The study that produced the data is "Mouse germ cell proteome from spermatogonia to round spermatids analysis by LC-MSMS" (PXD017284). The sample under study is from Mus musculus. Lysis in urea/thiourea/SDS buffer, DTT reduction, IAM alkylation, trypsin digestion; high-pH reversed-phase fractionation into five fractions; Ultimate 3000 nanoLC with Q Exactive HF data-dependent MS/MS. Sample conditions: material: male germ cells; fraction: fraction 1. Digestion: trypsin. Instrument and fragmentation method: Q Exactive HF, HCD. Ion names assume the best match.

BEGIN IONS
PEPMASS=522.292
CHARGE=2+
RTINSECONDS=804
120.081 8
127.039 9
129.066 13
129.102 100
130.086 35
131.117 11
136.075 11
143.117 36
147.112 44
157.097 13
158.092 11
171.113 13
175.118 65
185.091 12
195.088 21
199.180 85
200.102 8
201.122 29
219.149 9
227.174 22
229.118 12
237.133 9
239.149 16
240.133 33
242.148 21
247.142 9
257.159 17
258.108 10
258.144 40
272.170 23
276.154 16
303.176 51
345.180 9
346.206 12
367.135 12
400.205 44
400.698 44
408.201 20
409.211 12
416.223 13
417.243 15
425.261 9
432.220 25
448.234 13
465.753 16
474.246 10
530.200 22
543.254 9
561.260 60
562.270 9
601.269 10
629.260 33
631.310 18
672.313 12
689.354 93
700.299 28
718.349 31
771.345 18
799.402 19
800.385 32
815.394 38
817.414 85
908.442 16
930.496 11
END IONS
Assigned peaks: 175.118: y1 +R | 303.176: y2 +Q | 432.220: y3 +E | 561.260: y4 +E | 689.354: y5 +K | 345.180: y5²⁺ | 817.414: y6 +Q | 409.211: y6²⁺ | 930.496: y7 +L | 465.753: y7²⁺ | 227.174: b2 +LL | 158.092: y1-NH3 | 543.254: y4-H2O | 799.402: y6-H2O | 800.385: y6-NH3 | 400.205: y6-H2O²⁺ | 400.698: y6-NH3²⁺ | 199.180: a2 | 240.133: internal KE-H2O | 242.148: internal LQ | 257.159: internal QK | 258.108: internal EQ | 258.144: internal KE
Call: LLQKEEQR (confidence 0.99)
Modified residues: none
Elemental formula: C44H78N14O15
Bonds covered: 7 of 7
From protein: STE20-like serine/threonine-protein kinase (Slk, O54988)
Species: Mus musculus
Measured neutral mass: 1042.569 Da
Stretches of unproven order: none